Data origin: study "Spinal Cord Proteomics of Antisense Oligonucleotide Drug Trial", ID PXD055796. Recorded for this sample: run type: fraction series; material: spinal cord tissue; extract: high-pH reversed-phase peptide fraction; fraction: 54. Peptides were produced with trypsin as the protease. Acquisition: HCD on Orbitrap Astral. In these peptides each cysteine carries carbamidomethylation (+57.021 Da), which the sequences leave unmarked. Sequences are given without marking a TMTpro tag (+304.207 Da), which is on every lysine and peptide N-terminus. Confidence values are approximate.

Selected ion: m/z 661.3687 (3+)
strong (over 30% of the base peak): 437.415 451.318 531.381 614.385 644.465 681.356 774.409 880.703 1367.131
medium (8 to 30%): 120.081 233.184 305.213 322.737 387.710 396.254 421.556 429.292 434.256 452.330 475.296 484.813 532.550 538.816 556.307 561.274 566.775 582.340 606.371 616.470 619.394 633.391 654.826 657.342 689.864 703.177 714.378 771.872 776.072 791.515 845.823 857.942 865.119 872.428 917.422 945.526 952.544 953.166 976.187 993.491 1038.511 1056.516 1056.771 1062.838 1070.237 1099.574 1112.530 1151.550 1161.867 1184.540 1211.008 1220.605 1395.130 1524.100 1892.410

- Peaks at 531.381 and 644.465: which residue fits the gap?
  For a gap of 113.084, the match is leucine or isoleucine (L/I), with residue mass 113.084.

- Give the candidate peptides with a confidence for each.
  1. LLLM[Oxidation]ASTSACYK (confidence 99%)

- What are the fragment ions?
  451.318 is y1, 614.385 is y2, 774.409 is y3, 387.710 is y3^2+, 531.381 is b2, 644.465 is b3, 616.470 is a3, 305.213 is whole tag

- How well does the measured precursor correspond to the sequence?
  m/z calculated: 661.3697. Resulting error: -1.6 ppm.

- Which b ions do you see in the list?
  b2 and b3.

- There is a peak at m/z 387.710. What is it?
  Identity of m/z 387.710: y3^2+ - the last 3 residues (CYK), charge 2+.

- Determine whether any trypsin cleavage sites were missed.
  Missed sites: 0.